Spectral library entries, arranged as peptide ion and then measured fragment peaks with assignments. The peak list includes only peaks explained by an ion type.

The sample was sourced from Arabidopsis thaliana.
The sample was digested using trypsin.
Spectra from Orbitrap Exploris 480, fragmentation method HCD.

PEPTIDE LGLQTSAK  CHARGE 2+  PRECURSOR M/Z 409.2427
129.103 [37] = y1-H2O
130.087 [15] = y1-NH3
143.118 [13] = a2
147.113 [21] = y1
171.113 [16] = b2
218.150 [5] = y2
299.171 [5] = internal-GLQ
305.183 [10] = y3
324.190 [3] = y6 2+
406.230 [23] = y4
516.279 [8] = y5-H2O
517.263 [11] = y5-NH3
534.289 [14] = y5
647.372 [22] = y6
686.381 [6] = y7-H2O
687.374 [6] = y7-NH3
704.395 [100] = y7
Match confidence: firm, 99%

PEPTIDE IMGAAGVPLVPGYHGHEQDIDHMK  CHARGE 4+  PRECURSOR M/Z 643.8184
129.103 [5] = y1-H2O
147.113 [3] = y1
155.082 [5] = internal-PG
183.150 [17] = internal-PL-CO
200.104 [4] = internal-GAA
211.145 [33] = internal-PL
217.138 [31] = a2
245.133 [8] = b2
254.151 [4] = internal-GVP
257.125 [11] = internal-GAAG
260.107 [4] = internal-MGA
269.108 [3] = internal-HM
278.154 [6] = y2
302.154 [6] = b3
310.214 [11] = internal-VPL
331.145 [3] = internal-MGAA
415.214 [14] = y3
455.205 [5] = internal-PGYH
473.255 [3] = a6
501.250 [5] = b6
512.228 [3] = y4-H2O
530.240 [4] = y4
555.249 [17] = y14 3+
572.324 [6] = a7
600.319 [21] = b7
649.287 [3] = internal-PGYHGH
658.318 [3] = y17 3+
673.801 [8] = y11 2+
697.372 [5] = b8
755.333 [3] = y12 2+
783.844 [7] = y13 2+
810.457 [8] = b9
823.366 [14] = y14-H2O 2+
832.371 [100] = y14 2+
881.905 [13] = y15 2+
886.412 [3] = y7
938.445 [3] = y16 2+
986.974 [22] = y17 2+
1015.454 [4] = y8
1134.504 [3] = y9-H2O
1152.510 [5] = y9
1209.536 [10] = y10
1346.597 [3] = y11
1663.736 [7] = y14
Match confidence: firm, 99%

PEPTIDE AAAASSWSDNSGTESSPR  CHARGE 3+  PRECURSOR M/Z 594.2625
143.082 [100] = b2
157.061 [5] = internal-SS-H2O
159.078 [6] = internal-AS
159.092 [51] = imm. W
175.072 [6] = internal-SS
175.120 [8] = y1
202.083 [6] = internal-NS
203.067 [5] = internal-SD
212.104 [5] = internal-AAS-H2O
214.119 [63] = b3
230.078 [5] = internal-DN
230.115 [5] = internal-AAS
246.124 [14] = internal-SW-CO
255.146 [12] = y2-NH3
257.161 [9] = a4
272.173 [19] = y2
274.120 [16] = internal-SW
285.157 [14] = b4
301.152 [7] = internal-AAAS
317.110 [6] = internal-SDN
329.662 [5] = y6-H2O 2+
343.141 [9] = internal-SSW-H2O
354.178 [6] = b5-H2O
358.173 [6] = y7-H2O 2+
359.205 [17] = y3
361.152 [4] = internal-SSW
372.189 [6] = b5
401.690 [8] = y8-H2O 2+
441.212 [5] = b6-H2O
446.237 [62] = y4
557.268 [8] = y5-H2O
559.741 [5] = y11-H2O 2+
575.280 [54] = y5
627.291 [4] = b7-H2O
652.781 [6] = y12-H2O 2+
658.317 [4] = y6-H2O
676.328 [29] = y6
715.339 [18] = y7-H2O
733.349 [69] = y7
802.372 [18] = y8-H2O
820.383 [32] = y8
916.413 [14] = y9-H2O
934.426 [15] = y9
1031.441 [12] = y10-H2O
1049.452 [14] = y10
1118.474 [30] = y11-H2O
1136.483 [25] = y11
1322.573 [4] = y12
Match confidence: firm, 99%

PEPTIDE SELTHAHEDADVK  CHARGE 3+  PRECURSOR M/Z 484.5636
129.103 [59] = y1-H2O
130.087 [36] = y1-NH3
147.113 [73] = y1
189.088 [99] = a2
209.104 [14] = internal-HA
217.083 [53] = b2
246.182 [100] = y2
267.111 [7] = internal-HE
432.246 [13] = y4
511.239 [31] = y9 2+
547.274 [10] = y5
561.764 [22] = y10 2+
603.759 [9] = b11 2+
604.260 [13] = b11 2+ M+1
618.308 [26] = y11 2+
673.825 [9] = y12-H2O 2+
813.375 [18] = y7
884.415 [21] = y8
Match confidence: firm, 99%